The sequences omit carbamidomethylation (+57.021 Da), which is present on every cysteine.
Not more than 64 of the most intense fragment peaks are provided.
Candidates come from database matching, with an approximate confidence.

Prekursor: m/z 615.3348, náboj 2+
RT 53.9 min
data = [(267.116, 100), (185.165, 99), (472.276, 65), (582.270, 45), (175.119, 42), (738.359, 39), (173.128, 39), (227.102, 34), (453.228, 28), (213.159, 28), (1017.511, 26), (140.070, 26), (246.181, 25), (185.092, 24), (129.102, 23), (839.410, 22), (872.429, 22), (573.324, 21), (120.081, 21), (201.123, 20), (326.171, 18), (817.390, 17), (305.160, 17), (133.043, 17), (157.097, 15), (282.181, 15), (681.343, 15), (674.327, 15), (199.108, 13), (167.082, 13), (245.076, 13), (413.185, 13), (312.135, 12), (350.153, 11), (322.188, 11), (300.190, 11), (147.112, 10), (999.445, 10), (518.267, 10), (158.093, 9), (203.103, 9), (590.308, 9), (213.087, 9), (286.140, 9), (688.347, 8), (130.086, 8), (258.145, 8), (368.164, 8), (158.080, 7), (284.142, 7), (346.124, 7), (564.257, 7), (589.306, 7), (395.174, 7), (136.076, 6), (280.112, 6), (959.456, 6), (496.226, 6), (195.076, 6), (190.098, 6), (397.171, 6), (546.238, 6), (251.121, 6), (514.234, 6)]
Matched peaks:
* 147.112 = y(1)+
* 246.181 = y(2)+
* 472.276 = y(4)+
* 573.324 = y(5)+
* 688.347 = y(6)+
* 817.390 = y(7)+
* 1017.511 = y(9)+
* 213.159 = b(2)+
* 300.190 = b(3)+
* 129.102 = y(1)-H2O+
* 130.086 = y(1)-NH3+
* 282.181 = b(3)-H2O+
* 185.165 = a(2)+
* 326.171 = int PEV
* 346.124 = int EDT
Sequence: VISIEDTPEVK
ID confidence: very strong
Mods: none
Elemental formula: C54H92N12O20
Precursor error: -0.0 ppm
From protein: Type IV secretion system protein (pilX11, B1VJ56)
Order taken from the database: V1-I2, P8-E9

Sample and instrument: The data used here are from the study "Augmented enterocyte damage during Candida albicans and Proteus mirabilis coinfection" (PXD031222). Organisms in this study: Candida albicans and Proteus mirabilis HI4320. Protein cleavage by trypsin. Spectrometer: Q Exactive HF.